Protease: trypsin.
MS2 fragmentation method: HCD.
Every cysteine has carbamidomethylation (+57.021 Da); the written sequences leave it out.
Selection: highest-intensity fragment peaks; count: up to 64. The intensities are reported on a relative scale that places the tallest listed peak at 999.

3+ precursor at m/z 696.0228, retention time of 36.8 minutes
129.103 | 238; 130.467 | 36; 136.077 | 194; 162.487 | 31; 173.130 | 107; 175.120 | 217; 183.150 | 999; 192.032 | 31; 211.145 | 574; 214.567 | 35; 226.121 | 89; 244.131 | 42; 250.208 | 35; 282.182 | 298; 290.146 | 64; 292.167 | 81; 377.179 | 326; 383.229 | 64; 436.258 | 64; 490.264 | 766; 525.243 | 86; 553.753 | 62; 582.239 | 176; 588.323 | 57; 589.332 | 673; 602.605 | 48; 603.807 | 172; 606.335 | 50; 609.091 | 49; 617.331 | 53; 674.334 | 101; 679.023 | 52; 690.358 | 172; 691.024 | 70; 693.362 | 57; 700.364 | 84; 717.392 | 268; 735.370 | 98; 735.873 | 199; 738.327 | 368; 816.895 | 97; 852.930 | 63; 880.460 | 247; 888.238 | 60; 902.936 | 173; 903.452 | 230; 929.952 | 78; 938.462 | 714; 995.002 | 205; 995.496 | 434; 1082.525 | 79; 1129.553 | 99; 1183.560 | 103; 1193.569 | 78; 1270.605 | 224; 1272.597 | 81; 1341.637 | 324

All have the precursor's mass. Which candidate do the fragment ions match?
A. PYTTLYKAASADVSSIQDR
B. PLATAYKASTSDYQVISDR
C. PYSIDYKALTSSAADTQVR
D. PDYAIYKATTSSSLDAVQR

Candidate B, PLATAYKASTSDYQVISDR.

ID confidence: near certain
Peak labels: 136.077 (imm. Y) | 175.120 (y1) | 183.150 (a2) | 211.145 (b2) | 226.121 (internal-ATA-H2O) | 244.131 (internal-ATA) | 282.182 (b3) | 290.146 (y2) | 292.167 (internal-YK) | 377.179 (y3) | 383.229 (b4) | 436.258 (b5-H2O) | 490.264 (y4) | 589.332 (y5) | 603.807 (b12++) | 617.331 (b6) | 700.364 (y6-NH3) | 717.392 (y6) | 735.370 (y13++) | 816.895 (y14++) | 880.460 (y7) | 902.936 (y16++) | 929.952 (y17-NH3++) | 938.462 (y17++) | 995.002 (y18++) | 995.496 (y8) | 1082.525 (y9) | 1183.560 (y10) | 1270.605 (y11) | 1341.637 (y12)